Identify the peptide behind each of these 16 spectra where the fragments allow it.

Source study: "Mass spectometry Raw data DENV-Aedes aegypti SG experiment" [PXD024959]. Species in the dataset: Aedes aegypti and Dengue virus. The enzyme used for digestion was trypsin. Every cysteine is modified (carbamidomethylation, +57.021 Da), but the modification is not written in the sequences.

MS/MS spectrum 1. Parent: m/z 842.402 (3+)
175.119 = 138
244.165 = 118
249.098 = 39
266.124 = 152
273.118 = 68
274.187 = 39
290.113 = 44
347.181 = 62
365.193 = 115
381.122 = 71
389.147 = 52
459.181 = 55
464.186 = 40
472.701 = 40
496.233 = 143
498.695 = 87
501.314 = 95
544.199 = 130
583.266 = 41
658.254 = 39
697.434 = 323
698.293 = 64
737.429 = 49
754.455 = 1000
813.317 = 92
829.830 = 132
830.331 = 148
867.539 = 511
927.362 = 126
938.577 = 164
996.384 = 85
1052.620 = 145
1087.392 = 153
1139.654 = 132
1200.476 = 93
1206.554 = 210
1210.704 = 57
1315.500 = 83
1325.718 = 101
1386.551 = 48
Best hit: HQVMSDDNCLDASNALGPVNLVR (high)
Peak assignments:
* 175.119 = y1
* 249.098 = b2-NH3
* 266.124 = b2
* 273.118 = internal ASN
* 274.187 = y2
* 347.181 = b3-H2O
* 365.193 = b3
* 389.147 = internal CLD
* 464.186 = b8^2
* 496.233 = b4
* 501.314 = y4
* 544.199 = b9^2
* 583.266 = b5
* 658.254 = b11^2
* 697.434 = y6
* 698.293 = b6
* 737.429 = y7-NH3
* 754.455 = y7
* 813.317 = b7
* 829.830 = b15^2
* 830.331 = b15^2+i
* 867.539 = y8
* 927.362 = b8
* 938.577 = y9
* 1052.620 = y10
* 1087.392 = b9
* 1139.654 = y11
* 1200.476 = b10
* 1315.500 = b11
* 1325.718 = y13
* 1386.551 = b12

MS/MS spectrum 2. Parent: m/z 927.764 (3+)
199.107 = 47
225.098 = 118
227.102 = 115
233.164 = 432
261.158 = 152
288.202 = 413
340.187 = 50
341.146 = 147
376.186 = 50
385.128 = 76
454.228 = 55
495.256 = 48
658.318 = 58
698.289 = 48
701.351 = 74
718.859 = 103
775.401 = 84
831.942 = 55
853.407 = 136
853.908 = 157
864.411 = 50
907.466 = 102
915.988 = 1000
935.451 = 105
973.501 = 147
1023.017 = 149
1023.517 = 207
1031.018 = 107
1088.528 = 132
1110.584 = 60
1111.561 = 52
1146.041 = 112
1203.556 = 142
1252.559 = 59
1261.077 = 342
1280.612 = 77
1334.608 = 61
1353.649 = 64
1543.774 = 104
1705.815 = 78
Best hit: LFDDDDDDPALIRPESSYTVNDLR (high)
Peak assignments:
* 199.107 = internal PE-CO
* 227.102 = internal PE
* 233.164 = a2
* 261.158 = b2
* 288.202 = y2
* 376.186 = b3
* 718.859 = y12^2
* 775.401 = y13^2
* 831.942 = y14^2
* 907.466 = y16-NH3^2
* 915.988 = y16^2
* 973.501 = y17^2
* 1031.018 = y18^2
* 1088.528 = y19^2
* 1146.041 = y20^2
* 1203.556 = y21^2
* 1252.559 = y22-NH3^2
* 1261.077 = y22^2
* 1280.612 = y11
* 1334.608 = y23^2

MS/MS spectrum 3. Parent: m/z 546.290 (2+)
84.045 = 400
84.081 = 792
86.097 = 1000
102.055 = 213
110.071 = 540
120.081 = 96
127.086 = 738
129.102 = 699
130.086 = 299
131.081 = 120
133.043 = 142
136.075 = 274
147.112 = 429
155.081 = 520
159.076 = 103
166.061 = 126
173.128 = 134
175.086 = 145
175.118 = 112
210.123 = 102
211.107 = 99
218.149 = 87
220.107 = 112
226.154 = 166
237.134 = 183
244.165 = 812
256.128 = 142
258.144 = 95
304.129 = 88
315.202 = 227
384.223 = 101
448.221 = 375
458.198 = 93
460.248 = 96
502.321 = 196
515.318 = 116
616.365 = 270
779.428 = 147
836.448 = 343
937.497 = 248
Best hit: GPTGYTSLAPK (high)
Peak assignments:
* 84.081 = immonium K-NH3
* 86.097 = immonium L/I
* 127.086 = a2
* 129.102 = y1-H2O
* 130.086 = y1-NH3
* 131.081 = internal TG-CO
* 136.075 = immonium Y
* 147.112 = y1
* 155.081 = b2
* 159.076 = internal TG
* 226.154 = y2-H2O
* 244.165 = y2
* 256.128 = b3
* 315.202 = y3
* 458.198 = b5-H2O
* 460.248 = y9-H2O^2
* 515.318 = y5
* 616.365 = y6
* 779.428 = y7
* 836.448 = y8
* 937.497 = y9

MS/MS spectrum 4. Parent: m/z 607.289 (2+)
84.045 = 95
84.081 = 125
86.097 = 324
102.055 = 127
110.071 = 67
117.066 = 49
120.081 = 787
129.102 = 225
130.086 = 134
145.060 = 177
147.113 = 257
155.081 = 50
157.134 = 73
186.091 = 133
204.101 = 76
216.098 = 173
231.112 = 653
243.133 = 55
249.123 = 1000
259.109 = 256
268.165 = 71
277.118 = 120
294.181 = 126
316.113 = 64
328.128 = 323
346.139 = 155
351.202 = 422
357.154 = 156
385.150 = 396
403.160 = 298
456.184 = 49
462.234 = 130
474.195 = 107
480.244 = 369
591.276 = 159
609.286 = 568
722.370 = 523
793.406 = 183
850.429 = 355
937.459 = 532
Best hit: EFSGAIEEGFK (high)
Peak assignments:
* 84.045 = immonium E-H2O
* 84.081 = immonium K-NH3
* 86.097 = immonium L/I
* 102.055 = a1
* 117.066 = internal SG-CO
* 120.081 = immonium F
* 129.102 = y1-H2O
* 130.086 = y1-NH3
* 145.060 = internal SG
* 147.113 = y1
* 216.098 = internal SGA
* 243.133 = internal IE
* 249.123 = a2
* 259.109 = b2-H2O
* 277.118 = b2
* 294.181 = y2
* 316.113 = internal EEG
* 346.139 = b3-H2O
* 351.202 = y3
* 403.160 = b4-H2O
* 462.234 = y4-H2O
* 474.195 = b5-H2O
* 480.244 = y4
* 591.276 = y5-H2O
* 609.286 = y5
* 722.370 = y6
* 793.406 = y7
* 850.429 = y8
* 937.459 = y9

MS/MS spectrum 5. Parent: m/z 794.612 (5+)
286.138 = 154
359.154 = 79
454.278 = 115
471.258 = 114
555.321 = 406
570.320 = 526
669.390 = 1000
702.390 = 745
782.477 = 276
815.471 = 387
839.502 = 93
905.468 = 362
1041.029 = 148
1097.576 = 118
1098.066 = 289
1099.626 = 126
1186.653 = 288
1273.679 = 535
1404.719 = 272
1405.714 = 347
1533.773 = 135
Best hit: KQDVVVLGSQEGAMHTALTGATEIQMSSGNLLFTGHLK (very low) or KQDVVVLGSQEGAMHTALTGATEIQMSSGNILFTGHLK (very low) or KQDVVVIGSQEGAMHTALTGATEIQMSSGNLLFTGHLK (very low)
These differ only by I and L, which have the same mass.
Peak assignments, assuming the first:
* 359.154 = internal GATE
* 454.278 = y4
* 471.258 = b4
* 555.321 = y5
* 570.320 = b5
* 669.390 = b6
* 702.390 = y6
* 782.477 = b7
* 815.471 = y7
* 839.502 = b8
* 1098.066 = b22^2
* 1099.626 = y10
* 1186.653 = y11
* 1273.679 = y12
* 1404.719 = y13
* 1405.714 = y13+i

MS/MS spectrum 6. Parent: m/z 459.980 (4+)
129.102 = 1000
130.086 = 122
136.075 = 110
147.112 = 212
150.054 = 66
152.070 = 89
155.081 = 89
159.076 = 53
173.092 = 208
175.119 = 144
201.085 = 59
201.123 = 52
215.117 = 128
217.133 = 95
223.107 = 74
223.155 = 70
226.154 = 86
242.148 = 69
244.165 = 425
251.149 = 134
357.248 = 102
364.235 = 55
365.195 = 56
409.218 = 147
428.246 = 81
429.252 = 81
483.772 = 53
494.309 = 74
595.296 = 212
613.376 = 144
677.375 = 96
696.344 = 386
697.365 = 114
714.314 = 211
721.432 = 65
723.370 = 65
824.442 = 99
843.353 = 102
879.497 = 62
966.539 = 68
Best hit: AEQQRGEDVKTWYAR (fairly high)
Peak assignments:
* 136.075 = immonium Y
* 173.092 = a2
* 175.119 = y1
* 201.085 = b2
* 409.218 = y3
* 595.296 = y4
* 696.344 = y5
* 824.442 = y6

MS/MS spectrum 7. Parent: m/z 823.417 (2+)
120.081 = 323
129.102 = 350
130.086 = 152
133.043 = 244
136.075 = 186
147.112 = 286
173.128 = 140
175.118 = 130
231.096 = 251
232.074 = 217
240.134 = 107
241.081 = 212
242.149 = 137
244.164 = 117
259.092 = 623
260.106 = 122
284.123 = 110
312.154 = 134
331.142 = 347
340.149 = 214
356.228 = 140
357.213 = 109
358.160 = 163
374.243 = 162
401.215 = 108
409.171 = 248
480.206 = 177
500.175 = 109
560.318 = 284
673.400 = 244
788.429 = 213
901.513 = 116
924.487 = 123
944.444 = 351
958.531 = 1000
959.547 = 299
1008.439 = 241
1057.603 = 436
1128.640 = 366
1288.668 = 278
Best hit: EEVCAVGLDLWQVK (high)
Peak assignments:
* 129.102 = y1-H2O
* 130.086 = y1-NH3
* 133.043 = immonium C(cam)
* 147.112 = y1
* 231.096 = a2
* 232.074 = internal CA
* 241.081 = b2-H2O
* 259.092 = b2
* 260.106 = internal VC
* 331.142 = internal VCA
* 340.149 = b3-H2O
* 356.228 = y3-H2O
* 357.213 = y3-NH3
* 358.160 = b3
* 374.243 = y3
* 500.175 = b4-H2O
* 560.318 = y4
* 673.400 = y5
* 788.429 = y6
* 901.513 = y7
* 958.531 = y8
* 1057.603 = y9
* 1128.640 = y10
* 1288.668 = y11

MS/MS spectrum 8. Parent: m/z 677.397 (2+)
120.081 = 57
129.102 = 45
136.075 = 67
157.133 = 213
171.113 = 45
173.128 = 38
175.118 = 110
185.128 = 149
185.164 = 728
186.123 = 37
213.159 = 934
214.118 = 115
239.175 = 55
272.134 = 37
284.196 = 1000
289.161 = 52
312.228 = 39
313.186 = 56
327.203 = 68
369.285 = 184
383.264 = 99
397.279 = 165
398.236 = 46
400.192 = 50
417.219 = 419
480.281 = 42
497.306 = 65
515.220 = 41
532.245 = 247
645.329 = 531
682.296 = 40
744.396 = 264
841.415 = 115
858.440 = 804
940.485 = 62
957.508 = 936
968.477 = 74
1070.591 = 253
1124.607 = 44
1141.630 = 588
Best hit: LVAIVNVIDQNR (high)
Peak assignments:
* 157.133 = internal AI-CO
* 171.113 = internal VA
* 175.118 = y1
* 185.128 = internal AI
* 185.164 = a2
* 186.123 = internal VN-CO
* 213.159 = b2
* 214.118 = internal VN
* 272.134 = y2-NH3
* 284.196 = b3
* 289.161 = y2
* 313.186 = internal VNV
* 327.203 = internal IVN
* 369.285 = a4
* 383.264 = internal VAIV
* 397.279 = b4
* 398.236 = internal AIVN
* 400.192 = y3-NH3
* 417.219 = y3
* 515.220 = y4-NH3
* 532.245 = y4
* 645.329 = y5
* 744.396 = y6
* 841.415 = y7-NH3
* 858.440 = y7
* 940.485 = y8-NH3
* 957.508 = y8
* 1070.591 = y9
* 1124.607 = y10-NH3
* 1141.630 = y10

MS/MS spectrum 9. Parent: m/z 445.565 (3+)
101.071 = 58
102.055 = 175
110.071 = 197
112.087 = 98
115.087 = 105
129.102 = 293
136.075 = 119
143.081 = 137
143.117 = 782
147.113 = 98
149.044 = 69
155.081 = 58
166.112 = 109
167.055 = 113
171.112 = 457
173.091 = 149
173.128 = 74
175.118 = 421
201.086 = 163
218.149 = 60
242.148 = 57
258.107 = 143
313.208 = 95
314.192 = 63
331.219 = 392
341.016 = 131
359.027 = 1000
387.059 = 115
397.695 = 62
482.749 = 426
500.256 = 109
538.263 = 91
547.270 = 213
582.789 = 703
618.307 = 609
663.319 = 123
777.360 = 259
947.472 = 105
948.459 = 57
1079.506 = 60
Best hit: VAAEGINYADRR (high)
Peak assignments:
* 102.055 = immonium E
* 112.087 = immonium R-NH3
* 115.087 = internal AA-CO
* 136.075 = immonium Y
* 143.081 = internal AA
* 143.117 = a2
* 166.112 = y2^2
* 171.112 = b2
* 173.091 = internal AE-CO
* 175.118 = y1
* 201.086 = internal AE
* 242.148 = b3
* 258.107 = internal AEG
* 313.208 = y2-H2O
* 314.192 = y2-NH3
* 331.219 = y2
* 397.695 = y6^2
* 482.749 = y8^2
* 500.256 = y4-NH3
* 538.263 = y9-H2O^2
* 547.270 = y9^2
* 582.789 = y10^2
* 618.307 = y11^2
* 663.319 = y5-NH3
* 777.360 = y6-NH3
* 947.472 = y8-NH3

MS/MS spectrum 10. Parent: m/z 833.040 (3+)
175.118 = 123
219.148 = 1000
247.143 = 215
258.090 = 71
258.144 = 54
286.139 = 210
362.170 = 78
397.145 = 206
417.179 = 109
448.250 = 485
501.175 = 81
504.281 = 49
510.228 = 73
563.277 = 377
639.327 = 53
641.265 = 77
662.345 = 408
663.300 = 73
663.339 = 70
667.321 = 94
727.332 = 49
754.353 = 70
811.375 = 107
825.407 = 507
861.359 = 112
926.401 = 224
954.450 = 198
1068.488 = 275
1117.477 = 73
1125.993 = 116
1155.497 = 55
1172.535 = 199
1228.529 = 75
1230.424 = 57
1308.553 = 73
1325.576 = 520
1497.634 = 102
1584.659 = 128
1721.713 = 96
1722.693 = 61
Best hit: FVDGLMIHSGDPCNEYVDTATR (high)
Peak assignments:
* 175.118 = y1
* 219.148 = a2
* 247.143 = b2
* 258.090 = internal PC
* 286.139 = internal DGL
* 362.170 = b3
* 397.145 = internal HSGD
* 417.179 = internal DGLM
* 448.250 = y4
* 501.175 = internal PCNE
* 563.277 = y5
* 662.345 = y6
* 825.407 = y7
* 861.359 = y15^2
* 954.450 = y8
* 1068.488 = y9
* 1117.477 = y20-NH3^2
* 1125.993 = y20^2
* 1172.535 = b11
* 1228.529 = y10
* 1308.553 = y11-NH3
* 1325.576 = y11
* 1497.634 = y13
* 1584.659 = y14
* 1721.713 = y15

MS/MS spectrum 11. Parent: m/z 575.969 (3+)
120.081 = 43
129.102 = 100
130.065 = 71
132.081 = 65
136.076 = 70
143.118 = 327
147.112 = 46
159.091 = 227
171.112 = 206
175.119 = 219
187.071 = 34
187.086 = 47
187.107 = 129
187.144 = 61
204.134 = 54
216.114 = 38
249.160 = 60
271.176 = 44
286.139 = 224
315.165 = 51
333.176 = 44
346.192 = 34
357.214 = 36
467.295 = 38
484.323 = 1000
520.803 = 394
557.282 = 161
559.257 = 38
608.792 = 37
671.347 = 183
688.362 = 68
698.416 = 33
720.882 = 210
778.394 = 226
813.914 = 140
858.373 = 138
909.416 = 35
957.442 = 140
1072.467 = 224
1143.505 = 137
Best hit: VADVGEDWRVDPVLR (high)
Peak assignments:
* 143.118 = a2
* 159.091 = immonium W
* 171.112 = b2
* 175.119 = y1
* 187.071 = internal AD
* 271.176 = y2-NH3
* 286.139 = b3
* 467.295 = y4-NH3
* 484.323 = y4
* 520.803 = y8^2
* 557.282 = internal DWRV
* 671.347 = y11^2
* 698.416 = y6
* 720.882 = y12^2
* 778.394 = y13^2
* 813.914 = y14^2

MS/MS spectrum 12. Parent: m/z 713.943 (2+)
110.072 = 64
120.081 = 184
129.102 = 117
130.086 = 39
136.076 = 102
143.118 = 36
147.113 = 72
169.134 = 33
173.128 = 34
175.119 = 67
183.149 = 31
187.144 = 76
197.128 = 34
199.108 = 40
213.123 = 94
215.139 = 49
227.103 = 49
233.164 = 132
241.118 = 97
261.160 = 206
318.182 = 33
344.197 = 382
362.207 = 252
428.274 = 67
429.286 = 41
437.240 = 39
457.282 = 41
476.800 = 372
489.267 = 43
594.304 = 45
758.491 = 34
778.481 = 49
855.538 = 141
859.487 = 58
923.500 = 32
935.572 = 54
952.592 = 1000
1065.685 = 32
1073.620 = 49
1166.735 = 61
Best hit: FLTIPPTAGILKR (low) or FLTIPPTAGIIKR (low)
These differ only by I and L, which have the same mass.
Peak assignments, assuming the first:
* 120.081 = immonium F
* 175.119 = y1
* 187.144 = internal LT-CO
* 197.128 = internal LT-H2O
* 199.108 = internal PT
* 215.139 = internal LT
* 233.164 = a2
* 261.160 = b2
* 344.197 = b3-H2O
* 362.207 = b3
* 428.274 = y8^2
* 457.282 = b4-H2O
* 476.800 = y9^2
* 758.491 = y7
* 855.538 = y8
* 935.572 = y9-NH3
* 952.592 = y9
* 1065.685 = y10
* 1166.735 = y11

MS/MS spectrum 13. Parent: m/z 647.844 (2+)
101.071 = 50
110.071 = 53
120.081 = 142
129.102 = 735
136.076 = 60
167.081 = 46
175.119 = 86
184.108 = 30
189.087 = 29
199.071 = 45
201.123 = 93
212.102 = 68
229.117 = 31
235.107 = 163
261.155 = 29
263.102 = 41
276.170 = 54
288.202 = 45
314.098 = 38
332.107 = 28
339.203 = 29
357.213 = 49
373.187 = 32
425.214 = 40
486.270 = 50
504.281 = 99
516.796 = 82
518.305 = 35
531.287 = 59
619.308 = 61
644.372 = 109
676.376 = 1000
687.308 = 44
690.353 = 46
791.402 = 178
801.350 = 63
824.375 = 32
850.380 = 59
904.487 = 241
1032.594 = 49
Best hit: DFKLDPQLYR (high)
Peak assignments:
* 101.071 = immonium Q
* 120.081 = immonium F
* 136.076 = immonium Y
* 175.119 = y1
* 201.123 = internal LD-CO
* 229.117 = internal LD
* 235.107 = a2
* 263.102 = b2
* 276.170 = internal FK
* 339.203 = internal PQL
* 357.213 = internal KLD
* 373.187 = b3-H2O
* 486.270 = b4-H2O
* 504.281 = b4
* 516.796 = y8^2
* 619.308 = b5
* 676.376 = y5
* 791.402 = y6
* 904.487 = y7

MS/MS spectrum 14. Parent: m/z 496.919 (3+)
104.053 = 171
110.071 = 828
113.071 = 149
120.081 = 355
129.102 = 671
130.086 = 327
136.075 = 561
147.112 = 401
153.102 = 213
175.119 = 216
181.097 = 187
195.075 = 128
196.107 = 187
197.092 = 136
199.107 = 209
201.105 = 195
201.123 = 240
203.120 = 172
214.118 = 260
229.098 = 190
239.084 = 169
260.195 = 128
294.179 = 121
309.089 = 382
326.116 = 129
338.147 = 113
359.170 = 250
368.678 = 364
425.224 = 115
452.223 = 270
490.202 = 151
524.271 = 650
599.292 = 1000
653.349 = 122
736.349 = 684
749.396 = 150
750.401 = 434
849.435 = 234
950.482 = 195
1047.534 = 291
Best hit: NPMVPTIHFNYR (high)
Peak assignments:
* 104.053 = immonium M
* 110.071 = immonium H
* 120.081 = immonium F
* 136.075 = immonium Y
* 175.119 = y1
* 181.097 = internal PT-H2O
* 195.075 = b2-NH3
* 199.107 = internal PT
* 201.105 = internal PM-CO
* 229.098 = internal PM
* 326.116 = b3-NH3
* 368.678 = y5^2
* 425.224 = y6^2
* 452.223 = y3
* 524.271 = y8^2
* 599.292 = y4
* 736.349 = y5
* 849.435 = y6
* 950.482 = y7
* 1047.534 = y8

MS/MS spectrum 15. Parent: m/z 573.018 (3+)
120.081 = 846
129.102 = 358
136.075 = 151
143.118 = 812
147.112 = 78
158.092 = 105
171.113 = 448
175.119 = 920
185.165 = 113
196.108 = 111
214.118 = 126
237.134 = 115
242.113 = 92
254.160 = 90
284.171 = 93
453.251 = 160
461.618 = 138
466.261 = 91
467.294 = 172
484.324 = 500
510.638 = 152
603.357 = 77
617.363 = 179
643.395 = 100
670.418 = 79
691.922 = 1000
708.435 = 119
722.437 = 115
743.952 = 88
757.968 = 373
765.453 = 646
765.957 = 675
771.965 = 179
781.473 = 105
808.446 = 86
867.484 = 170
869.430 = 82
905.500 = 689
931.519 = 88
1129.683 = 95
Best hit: AVFPRPAAGPLRPIVR (fairly high)
Peak assignments:
* 120.081 = immonium F
* 143.118 = a2
* 158.092 = y1-NH3
* 171.113 = b2
* 175.119 = y1
* 254.160 = internal PR
* 467.294 = y4-NH3
* 484.324 = y4
* 617.363 = b12^2
* 643.395 = y12-NH3^2
* 691.922 = y13-NH3^2
* 722.437 = b14^2
* 765.453 = y14-NH3^2
* 765.957 = y14-NH3^2+i
* 771.965 = b15^2
* 867.484 = b9
* 1129.683 = y11-NH3

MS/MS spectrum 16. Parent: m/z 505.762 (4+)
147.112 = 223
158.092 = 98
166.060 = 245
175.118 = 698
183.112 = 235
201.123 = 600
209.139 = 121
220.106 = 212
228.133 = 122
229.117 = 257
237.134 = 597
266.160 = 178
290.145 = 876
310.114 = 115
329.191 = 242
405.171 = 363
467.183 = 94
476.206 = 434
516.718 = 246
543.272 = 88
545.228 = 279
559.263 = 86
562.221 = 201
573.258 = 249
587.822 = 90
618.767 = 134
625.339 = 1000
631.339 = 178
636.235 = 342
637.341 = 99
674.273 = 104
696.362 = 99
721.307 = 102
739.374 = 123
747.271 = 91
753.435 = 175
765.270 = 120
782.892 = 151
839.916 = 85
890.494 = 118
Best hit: LDLNSSESGVQHKPAQPGR (high)
Peak assignments:
* 158.092 = y1-NH3
* 175.118 = y1
* 201.123 = a2
* 229.117 = b2
* 329.191 = y3
* 543.272 = b5
* 587.822 = y11^2
* 625.339 = y6
* 631.339 = y12^2
* 739.374 = y14^2
* 753.435 = y7
* 782.892 = y15^2
* 839.916 = y16^2
* 890.494 = y8